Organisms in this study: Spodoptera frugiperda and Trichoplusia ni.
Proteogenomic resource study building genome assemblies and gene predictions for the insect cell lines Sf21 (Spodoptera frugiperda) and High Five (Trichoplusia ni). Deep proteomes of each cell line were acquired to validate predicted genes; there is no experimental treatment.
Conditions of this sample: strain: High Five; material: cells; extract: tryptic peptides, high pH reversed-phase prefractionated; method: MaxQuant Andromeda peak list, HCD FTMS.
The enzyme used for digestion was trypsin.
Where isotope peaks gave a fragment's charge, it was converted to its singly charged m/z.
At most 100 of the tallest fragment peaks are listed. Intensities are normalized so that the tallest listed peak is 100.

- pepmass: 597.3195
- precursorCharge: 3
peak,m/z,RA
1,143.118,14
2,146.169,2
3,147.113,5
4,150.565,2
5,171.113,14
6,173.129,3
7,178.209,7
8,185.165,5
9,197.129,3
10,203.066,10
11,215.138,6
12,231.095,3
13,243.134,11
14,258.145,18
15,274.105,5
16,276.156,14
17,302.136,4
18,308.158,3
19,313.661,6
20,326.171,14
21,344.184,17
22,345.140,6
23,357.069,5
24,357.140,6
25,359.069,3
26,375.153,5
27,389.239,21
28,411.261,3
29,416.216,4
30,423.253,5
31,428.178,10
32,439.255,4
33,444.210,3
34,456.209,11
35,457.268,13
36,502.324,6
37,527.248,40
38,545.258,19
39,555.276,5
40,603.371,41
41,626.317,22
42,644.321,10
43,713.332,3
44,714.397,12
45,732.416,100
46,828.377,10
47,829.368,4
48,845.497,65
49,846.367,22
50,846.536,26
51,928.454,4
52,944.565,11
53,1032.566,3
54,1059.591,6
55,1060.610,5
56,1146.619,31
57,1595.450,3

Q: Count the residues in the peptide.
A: A total of 17 residues.

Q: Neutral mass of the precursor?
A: Subtract 1.00728 from the m/z and multiply the result by 3: 1788.937 Da.

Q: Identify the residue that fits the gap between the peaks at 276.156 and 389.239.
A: The two peaks differ by 113.083; this matches leucine or isoleucine (L/I), residue mass 113.084.

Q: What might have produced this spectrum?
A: VASDATVSDVIETLIEK
Assignment confidence: 99%

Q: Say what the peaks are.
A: 143.118: a2, 147.113: y1, 171.113: b2, 197.129: internal-TL-H2O, 203.066: internal-SD, 215.138: internal-TL, 231.095: internal-ET, 243.134: internal-IE, 258.145: b3, 274.105: internal-ASD, 276.156: y2, 302.136: internal-VSD, 326.171: internal-IET-H2O, 344.184: internal-IET, 345.140: internal-ASDA, 375.153: internal-SDAT, 389.239: y3, 416.216: a5, 423.253: y7(2+), 444.210: b5, 457.268: internal-IETL, 502.324: y4, 527.248: b6-H2O, 545.258: b6, 603.371: y5, 626.317: b7-H2O, 644.321: b7, 714.397: y6-H2O, 732.416: y6, 828.377: b9-H2O, 845.497: y7, 944.565: y8, 1059.591: y9, 1146.619: y10

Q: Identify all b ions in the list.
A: b2, b3, b5, b6 and b7.

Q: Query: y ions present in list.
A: y1, y2, y3, y4, y5, y6, y7, y8, y9 and y10.

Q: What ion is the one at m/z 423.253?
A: For m/z 423.253, the assignment is y7(2+): the last 7 residues (IETLIEK), charge 2+.